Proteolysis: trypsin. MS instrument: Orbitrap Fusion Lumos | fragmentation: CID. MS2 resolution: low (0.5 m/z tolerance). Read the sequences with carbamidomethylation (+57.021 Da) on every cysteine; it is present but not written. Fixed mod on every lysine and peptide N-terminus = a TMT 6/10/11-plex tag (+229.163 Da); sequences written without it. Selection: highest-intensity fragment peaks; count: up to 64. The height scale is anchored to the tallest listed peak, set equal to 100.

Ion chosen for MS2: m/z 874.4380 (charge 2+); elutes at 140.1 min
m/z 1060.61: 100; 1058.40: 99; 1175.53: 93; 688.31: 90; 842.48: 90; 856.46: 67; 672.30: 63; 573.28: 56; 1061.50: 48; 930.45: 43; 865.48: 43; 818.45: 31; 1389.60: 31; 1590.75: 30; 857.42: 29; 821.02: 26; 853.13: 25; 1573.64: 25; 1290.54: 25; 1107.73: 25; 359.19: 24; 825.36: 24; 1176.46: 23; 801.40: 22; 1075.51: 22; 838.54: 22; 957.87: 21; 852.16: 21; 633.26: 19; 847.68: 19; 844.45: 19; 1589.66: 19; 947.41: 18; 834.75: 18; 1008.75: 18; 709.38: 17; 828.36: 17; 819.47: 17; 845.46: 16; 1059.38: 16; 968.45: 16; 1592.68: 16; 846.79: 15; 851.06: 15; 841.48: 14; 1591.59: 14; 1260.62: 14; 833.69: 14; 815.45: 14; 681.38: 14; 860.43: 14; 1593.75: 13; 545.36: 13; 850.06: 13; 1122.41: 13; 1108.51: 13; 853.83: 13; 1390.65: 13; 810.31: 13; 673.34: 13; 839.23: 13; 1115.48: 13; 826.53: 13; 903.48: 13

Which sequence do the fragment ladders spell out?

Precursor neutral mass is 1746.861 Da (m/z 874.4380, charge state 2+).

We read the y series from the C-terminus, starting from water plus a proton (19.018):
y? 818.45: +799.43 = an unassigned stretch
y? 947.41: +128.96 = E
y? 1060.61: +113.20 = L/I
y? 1175.53: +114.92 = D
y? 1290.54: +115.01 = D
y? 1389.60: +99.06 = V
Remaining mass between the last y ion and MH+: 358.27 = E with the terminal +229.16

With a proton (1.007) as the starting point, the b ladder from the N-terminus reads:
b1 359.19: +358.18 = E with the terminal +229.16
b3 573.28: +214.09 = possibly D + V, or L/I + T (order not shown)
b4 688.31: +115.03 = D
b5 801.40: +113.09 = L/I
b6 930.45: +129.05 = E
b7 1058.40: +127.95 = Q
b? 1260.62: +202.22 = possibly A + M, or D + S, or T + T (order not shown)
b? 1573.64: +313.02 = an unassigned stretch
From: last b ion; to: whole peptide (MH+ - H2O); difference: 156.22 = R

The steps fix EVDDLEQ(202.22 Da)(313.02 Da)R, where a mass stands for residues that they leave open. L = Leu or Ile.

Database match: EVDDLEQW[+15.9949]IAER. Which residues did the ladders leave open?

202.22 = W[+15.9949] (calculated 202.074)
313.02 = IAE (calculated 313.164)
Peptide mass: 1746.863 Da (calculated).

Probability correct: 0.90
Labelled peaks: 1060.61 y_8, 1058.40 b_7, 1175.53 y_9, 688.31 b_4, 672.30 y_5-H2O, 573.28 b_3, 1061.50 y_8 M+1, 930.45 b_6, 865.48 precursor-H2O++, 818.45 y_6, 1389.60 y_11, 1573.64 b_11, 1290.54 y_10, 359.19 b_1, 1176.46 y_9 M+1, 801.40 b_5, 947.41 y_7, 819.47 y_6 M+1, 1059.38 b_7 M+1, 1260.62 b_8, 545.36 a_3, 1390.65 y_11 M+1